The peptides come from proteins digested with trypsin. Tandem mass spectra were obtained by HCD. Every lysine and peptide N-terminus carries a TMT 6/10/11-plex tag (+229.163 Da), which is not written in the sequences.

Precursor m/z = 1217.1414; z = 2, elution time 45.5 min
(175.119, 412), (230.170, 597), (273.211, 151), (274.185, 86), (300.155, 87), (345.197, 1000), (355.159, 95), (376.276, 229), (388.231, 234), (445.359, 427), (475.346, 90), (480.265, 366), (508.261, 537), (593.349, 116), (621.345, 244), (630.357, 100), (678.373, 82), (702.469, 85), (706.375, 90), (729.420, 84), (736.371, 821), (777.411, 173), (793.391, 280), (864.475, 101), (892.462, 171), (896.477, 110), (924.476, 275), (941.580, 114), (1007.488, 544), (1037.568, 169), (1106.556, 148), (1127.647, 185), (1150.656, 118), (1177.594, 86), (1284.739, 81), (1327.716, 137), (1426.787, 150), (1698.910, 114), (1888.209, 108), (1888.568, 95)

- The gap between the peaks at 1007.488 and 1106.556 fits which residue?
  For a gap of 99.068, the match is valine (V), with residue mass 99.068.

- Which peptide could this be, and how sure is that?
  1. DYLDGVDVAEGELVVLENVR | firm, 99%

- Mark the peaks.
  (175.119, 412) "y1", (230.170, 597) "whole tag", (273.211, 151) "?", (274.185, 86) "y2", (300.155, 87) "internal-VAE", (345.197, 1000) "b1", (355.159, 95) "?", (376.276, 229) "?", (388.231, 234) "y3", (445.359, 427) "?", (475.346, 90) "?", (480.265, 366) "a2", (508.261, 537) "b2", (593.349, 116) "a3", (621.345, 244) "b3", (630.357, 100) "y5", (678.373, 82) "?", (702.469, 85) "?", (706.375, 90) "?", (729.420, 84) "y6", (736.371, 821) "b4", (777.411, 173) "?", (793.391, 280) "b5", (864.475, 101) "?", (892.462, 171) "b6", (896.477, 110) "?", (924.476, 275) "?", (941.580, 114) "y8", (1007.488, 544) "b7", (1037.568, 169) "?", (1106.556, 148) "b8", (1127.647, 185) "y10", (1150.656, 118) "?", (1177.594, 86) "b9", (1284.739, 81) "?", (1327.716, 137) "y12", (1426.787, 150) "y13", (1698.910, 114) "?", (1888.209, 108) "?", (1888.568, 95) "?"

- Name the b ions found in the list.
  b1, b2, b3, b4, b5, b6, b7, b8 and b9.

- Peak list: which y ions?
  y1, y2, y3, y5, y6, y8, y10, y12 and y13.

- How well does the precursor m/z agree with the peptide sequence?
  theoretical_mz=1217.1392; error=+1.8 ppm.